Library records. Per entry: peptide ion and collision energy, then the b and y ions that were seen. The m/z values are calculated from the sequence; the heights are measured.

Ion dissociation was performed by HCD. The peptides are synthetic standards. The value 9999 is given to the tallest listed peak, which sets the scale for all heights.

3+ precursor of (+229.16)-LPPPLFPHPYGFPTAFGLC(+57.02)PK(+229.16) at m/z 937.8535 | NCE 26
317.18=200 <y3^2+>
343.25=9999 <b1>
376.28=400 <y1>
440.31=400 <b2>
473.33=2500 <y2>
564.84=3899 <b8^2+>
610.34=900 <y9^2+>
613.37=200 <b9^2+>
633.36=1300 <y3>
683.87=200 <y10^2+>
694.90=1800 <b10^2+>
712.38=200 <y11^2+>
723.41=1300 <b11^2+>
746.44=400 <y4>
747.50=900 <b5>
796.95=6601 <b12^2+>
803.46=1400 <y5>
842.44=5400 <y13^2+>
845.47=100 <b13^2+>
894.57=3100 <b6>
896.00=500 <b14^2+>
910.97=200 <y14^2+>
931.51=1500 <b15^2+>
950.53=1000 <y6>
959.50=2700 <y15^2+>
1005.05=1100 <b16^2+>
1021.57=400 <y7>
1033.03=300 <y16^2+>
1033.56=600 <b17^2+>
1090.10=500 <b18^2+>
1122.62=200 <y8>
1128.68=1899 <b8>
1138.10=300 <y18^2+>
1170.12=600 <b19^2+>
1186.63=500 <y19^2+>
1219.67=3000 <y9>
1235.15=6899 <y20^2+>
1366.74=200 <y10>
1423.76=500 <y11>
1683.88=700 <y13>

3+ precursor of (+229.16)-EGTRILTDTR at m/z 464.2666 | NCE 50
175.12=4599 <y1>
276.17=9999 <y2>
337.20=1400 <b4^2+>
359.21=1500 <b1>
391.19=200 <y3>
393.74=200 <b5^2+>
416.23=1400 <b2>
492.24=300 <y4>
517.28=1100 <b3>
605.33=500 <y5>
718.41=200 <y6>

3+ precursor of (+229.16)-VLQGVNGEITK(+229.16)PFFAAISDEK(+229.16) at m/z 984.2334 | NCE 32
329.24=3401 <b1>
376.28=1999 <y1>
442.32=2400 <b2>
505.32=4399 <y2>
570.38=2199 <b3>
620.35=600 <y3>
627.40=800 <b4>
677.37=300 <y10^2+>
707.38=2600 <y4>
726.47=1300 <b5>
799.49=9999 <b11^2+>
820.46=1500 <y5>
840.51=800 <b6>
848.01=400 <b12^2+>
856.00=1400 <y11^2+>
891.50=1899 <y6>
897.54=400 <b7>
906.52=1600 <y12^2+>
921.55=1800 <b13^2+>
962.54=2300 <y7>
963.06=1300 <y13^2+>
995.08=2199 <b14^2+>
1026.58=1600 <b8>
1027.58=700 <y14^2+>
1030.60=2300 <b15^2+>
1056.09=800 <y15^2+>
1066.12=2199 <b16^2+>
1109.60=1100 <y8>
1113.11=1899 <y16^2+>
1122.66=1700 <b17^2+>
1139.66=900 <b9>
1162.65=600 <y17^2+>
1166.18=600 <b18^2+>
1191.16=2900 <y18^2+>
1223.69=3601 <b19^2+>
1240.71=800 <b10>
1255.19=1600 <y19^2+>
1256.67=600 <y9>
1288.21=800 <b20^2+>
1311.73=3300 <y20^2+>
1353.73=6401 <y10>
1597.97=500 <b11>
1710.98=300 <y11>
1812.03=200 <y12>

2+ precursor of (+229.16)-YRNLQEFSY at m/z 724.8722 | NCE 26
182.08=1100 <y1>
269.11=2700 <y2>
388.73=600 <b4^2+>
393.23=200 <b1>
416.18=600 <y3>
452.76=1500 <b5^2+>
517.29=7797 <b6^2+>
545.22=100 <y4>
549.33=300 <b2>
590.82=8398 <b7^2+>
634.34=9999 <b8^2+>
663.38=400 <b3>
776.46=600 <b4>
904.52=1100 <b5>
1033.56=1800 <b6>
1056.51=400 <y8>
1180.63=1300 <b7>
1267.66=400 <b8>

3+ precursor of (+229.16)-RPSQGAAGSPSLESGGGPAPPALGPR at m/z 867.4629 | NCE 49
175.12=4599 <y1>
193.64=400 <b1^2+>
272.17=2700 <y2>
285.68=800 <b3^2+>
305.69=1200 <y6^2+>
329.19=4199 <y3>
349.71=500 <b4^2+>
354.21=1000 <y7^2+>
378.22=4099 <b5^2+>
386.27=8398 <b1>
413.74=5698 <b6^2+>
442.28=3999 <y4>
449.26=4499 <b7^2+>
477.77=6498 <b8^2+>
483.32=300 <b2>
513.31=4199 <y5>
521.29=4499 <b9^2+>
569.81=700 <b10^2+>
570.36=1700 <b3>
610.37=8700 <y6>
613.33=1899 <b11^2+>
698.41=1100 <b4>
707.42=9999 <y7>
734.39=500 <b13^2+>
755.44=2199 <b5>
778.46=1999 <y8>
826.47=2900 <b6>
875.51=2700 <y9>
897.51=1899 <b7>
932.53=1500 <y10>
954.53=3200 <b8>
989.55=1400 <y11>
1041.56=2800 <b9>
1046.57=1800 <y12>
1133.61=2500 <y13>
1225.65=800 <b11>
1262.65=900 <y14>

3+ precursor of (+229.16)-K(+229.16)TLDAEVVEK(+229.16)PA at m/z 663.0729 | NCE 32
187.11=2042 <y2>
294.22=430 <b1^2+>
344.74=753 <b2^2+>
401.28=1182 <b3^2+>
458.80=9999 <b4^2+>
494.32=1290 <b5^2+>
544.37=1936 <y3>
558.84=8167 <b6^2+>
587.43=215 <b1>
608.37=5590 <b7^2+>
657.91=2795 <b8^2+>
673.41=2365 <y4>
722.43=1828 <b9^2+>
772.48=2042 <y5>
871.55=753 <y6>
901.06=645 <b10^2+>
987.62=108 <b5>
1000.59=322 <y7>
1071.62=968 <y8>
1116.67=537 <b6>
1186.65=215 <y9>
1215.73=215 <b7>
1314.80=108 <b8>

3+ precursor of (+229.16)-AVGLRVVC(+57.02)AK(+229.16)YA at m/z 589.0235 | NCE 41
301.21=6288 <b1>
363.74=3225 <b5^2+>
400.28=5322 <b2>
457.30=9516 <b3>
570.38=5483 <b4>
610.38=5322 <y3>
681.41=4033 <y4>
732.93=2903 <y11^2+>
841.44=9999 <y5>
940.51=6933 <y6>
1039.58=3547 <y7>
1155.69=2580 <b9>

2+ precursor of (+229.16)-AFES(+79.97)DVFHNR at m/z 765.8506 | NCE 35
175.12=6899 <y1>
289.16=2199 <y2>
301.21=6201 <b1>
426.22=2500 <y3>
448.28=2099 <b2>
573.29=2600 <y4>
577.32=2500 <b3>
672.36=9999 <y5>
787.38=1100 <y6>
859.34=600 <b5>

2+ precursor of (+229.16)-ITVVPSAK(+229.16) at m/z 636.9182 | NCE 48
343.25=7699 <b1>
376.28=2099 <y1>
444.30=9999 <b2>
447.31=1200 <y2>
534.34=1100 <y3>
543.37=2400 <b3>
631.40=2500 <y4>
642.44=400 <b4>
730.47=200 <y5>